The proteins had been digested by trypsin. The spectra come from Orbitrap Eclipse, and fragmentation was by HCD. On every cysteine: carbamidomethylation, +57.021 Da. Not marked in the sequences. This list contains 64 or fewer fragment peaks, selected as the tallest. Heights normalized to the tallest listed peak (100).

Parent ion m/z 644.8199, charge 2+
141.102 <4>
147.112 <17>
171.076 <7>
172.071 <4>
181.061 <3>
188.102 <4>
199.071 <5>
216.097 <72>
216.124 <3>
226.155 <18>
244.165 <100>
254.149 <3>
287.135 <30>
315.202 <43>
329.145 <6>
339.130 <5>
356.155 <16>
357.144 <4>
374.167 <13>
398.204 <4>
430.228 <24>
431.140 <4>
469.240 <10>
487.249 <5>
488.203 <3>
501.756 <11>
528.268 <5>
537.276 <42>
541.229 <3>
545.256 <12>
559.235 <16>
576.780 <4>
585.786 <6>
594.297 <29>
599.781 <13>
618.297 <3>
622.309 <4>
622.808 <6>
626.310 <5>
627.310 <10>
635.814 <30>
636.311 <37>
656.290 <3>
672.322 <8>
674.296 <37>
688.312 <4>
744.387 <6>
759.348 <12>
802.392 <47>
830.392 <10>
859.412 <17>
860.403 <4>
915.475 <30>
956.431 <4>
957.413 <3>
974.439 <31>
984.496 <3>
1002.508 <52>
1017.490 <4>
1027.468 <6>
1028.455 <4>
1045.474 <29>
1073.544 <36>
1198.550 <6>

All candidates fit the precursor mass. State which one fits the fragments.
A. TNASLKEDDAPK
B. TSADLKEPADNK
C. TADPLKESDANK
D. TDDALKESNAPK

Answer A: TNASLKEDDAPK.

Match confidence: 0.99
Peak assignments: 147.11: y1, 188.10: a2, 199.07: b2-NH3, 216.10: b2, 226.16: y2-H2O, 244.17: y2, 287.14: b3, 315.20: y3, 356.16: b4-H2O, 357.14: b4-NH3, 374.17: b4, 430.23: y4, 431.14: int(EDDA), 469.24: b5-H2O, 487.25: b5, 501.76: y9 2+, 528.27: y10-H2O 2+, 537.28: y10 2+, 545.26: y5, 585.79: y11-NH3 2+, 594.30: y11 2+, 635.81: precursor-H2O 2+, 636.31: precursor-NH3 2+, 656.29: y6-H2O, 674.30: y6, 744.39: b7, 802.39: y7, 859.41: b8, 915.48: y8, 956.43: b9-H2O, 957.41: b9-NH3, 974.44: b9, 984.50: y9-H2O, 1002.51: y9, 1027.47: b10-H2O, 1028.46: b10-NH3, 1045.47: b10, 1073.54: y10